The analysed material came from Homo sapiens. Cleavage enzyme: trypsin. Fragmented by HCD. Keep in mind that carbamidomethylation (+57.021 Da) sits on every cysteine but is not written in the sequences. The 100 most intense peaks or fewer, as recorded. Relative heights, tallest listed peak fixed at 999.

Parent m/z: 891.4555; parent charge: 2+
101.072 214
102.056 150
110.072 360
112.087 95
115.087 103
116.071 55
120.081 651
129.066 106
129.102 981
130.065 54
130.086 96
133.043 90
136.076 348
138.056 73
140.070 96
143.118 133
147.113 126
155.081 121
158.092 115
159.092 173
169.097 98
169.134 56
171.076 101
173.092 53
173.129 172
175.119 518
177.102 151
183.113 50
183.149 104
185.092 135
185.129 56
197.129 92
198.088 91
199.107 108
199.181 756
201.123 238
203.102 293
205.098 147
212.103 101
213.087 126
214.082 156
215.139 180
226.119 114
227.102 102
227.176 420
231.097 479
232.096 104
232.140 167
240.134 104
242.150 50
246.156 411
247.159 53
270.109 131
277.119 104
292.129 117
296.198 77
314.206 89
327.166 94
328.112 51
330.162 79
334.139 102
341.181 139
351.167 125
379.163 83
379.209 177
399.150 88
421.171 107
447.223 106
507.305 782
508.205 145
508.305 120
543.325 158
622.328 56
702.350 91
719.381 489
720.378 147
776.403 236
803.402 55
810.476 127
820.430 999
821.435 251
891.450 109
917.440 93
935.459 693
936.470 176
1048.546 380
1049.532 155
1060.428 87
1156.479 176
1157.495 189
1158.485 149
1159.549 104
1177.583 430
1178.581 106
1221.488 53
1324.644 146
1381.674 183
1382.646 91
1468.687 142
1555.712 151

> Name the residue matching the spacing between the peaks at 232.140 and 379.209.
For a gap of 147.069, the match is phenylalanine (F), with residue mass 147.068.

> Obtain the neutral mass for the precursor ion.
From (m/z − 1.00728) × 2 we get 1780.896 Da.

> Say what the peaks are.
175.119 y1 +R | 232.140 y2 +G | 379.209 y3 +F | 507.305 y4 +K | 622.328 y5 +D | 719.381 y6 +P | 820.430 y7 +T | 935.459 y8 +D | 1048.546 y9 +I | 1177.583 y10 +E | 1324.644 y11 +F | 1381.674 y12 +G | 1468.687 y13 +S | 1555.712 y14 +S | 227.176 b2 +LL | 314.206 b3 +S | 702.350 b13²⁺ | 158.092 y1-NH3 | 803.402 y7-NH3 | 917.440 y8-H2O | 296.198 b3-H2O | 199.181 a2 | 891.450 precursor²⁺ | 173.129 int. LS-CO | 177.102 int. GF-CO | 183.113 int. LS-H2O | 185.092 int. PD-CO | 199.107 int. TP | 201.123 int. LS | 205.098 int. GF | 213.087 int. PD | 277.119 int. FE | 292.129 int. SGF | 334.139 int. GFE | 341.181 int. PDK | 379.163 int. SSGF | 421.171 int. SGFE | 447.223 int. GFEI | 102.056 imm. E | 112.087 imm. R-NH3 | 120.081 imm. F | 508.305 y4+i | 720.378 y6+i | 821.435 y7+i | 936.470 y8+i | 1178.581 y10+i

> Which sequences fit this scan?
#1 LLSSGFEIDTPDKFGR (very high)